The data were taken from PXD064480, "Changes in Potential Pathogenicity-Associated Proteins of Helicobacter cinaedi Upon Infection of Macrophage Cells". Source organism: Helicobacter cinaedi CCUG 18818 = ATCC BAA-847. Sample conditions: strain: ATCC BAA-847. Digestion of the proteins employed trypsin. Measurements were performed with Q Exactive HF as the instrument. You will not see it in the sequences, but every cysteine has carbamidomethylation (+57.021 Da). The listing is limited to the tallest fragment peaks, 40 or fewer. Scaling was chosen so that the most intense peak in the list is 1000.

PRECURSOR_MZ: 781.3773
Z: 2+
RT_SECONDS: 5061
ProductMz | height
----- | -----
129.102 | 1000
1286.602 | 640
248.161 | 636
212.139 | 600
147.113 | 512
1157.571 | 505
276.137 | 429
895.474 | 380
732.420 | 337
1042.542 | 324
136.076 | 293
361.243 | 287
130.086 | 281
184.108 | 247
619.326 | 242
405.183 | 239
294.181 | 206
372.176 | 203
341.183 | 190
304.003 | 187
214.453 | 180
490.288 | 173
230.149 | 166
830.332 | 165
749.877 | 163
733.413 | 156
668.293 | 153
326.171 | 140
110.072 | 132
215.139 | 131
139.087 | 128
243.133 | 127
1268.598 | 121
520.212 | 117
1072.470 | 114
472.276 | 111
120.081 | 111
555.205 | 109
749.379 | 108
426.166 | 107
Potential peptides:
#1 M[Oxidation]KEDFYLEELTK	secure, 99%
Modified residues: oxidation on M1
Formula: C70H108N14O24S
Explained intensity: 85%
Cleavages seen: 10 of 11
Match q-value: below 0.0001
Protein: ADP/GDP-polyphosphate phosphotransferase (ppk2, A0AAI8MHA8)
Location: 29-40
Organism: Helicobacter cinaedi
Identified fragments: y1-H2O 129.102, y10 1286.602, y2 248.161, b2-CH4SO 212.139, y1 147.113, y9 1157.571, b2 276.137, y7 895.474, y6 732.420, y8 1042.542, imm(Y) 136.076, y3 361.243, y1-NH3 130.086, y5 619.326, b3 405.183, internal LEE 372.176, b3-CH4SO 341.183, y4 490.288, y2-H2O 230.149, b6 830.332, prec-CH4SO^2 13C 749.877, internal LT 215.139, internal LE 243.133, y10-H2O 1268.598, b4 520.212, b8 1072.470, y4-H2O 472.276, imm(F) 120.081, internal EDFY 555.205, prec-CH4SO^2 749.379, internal DFY 426.166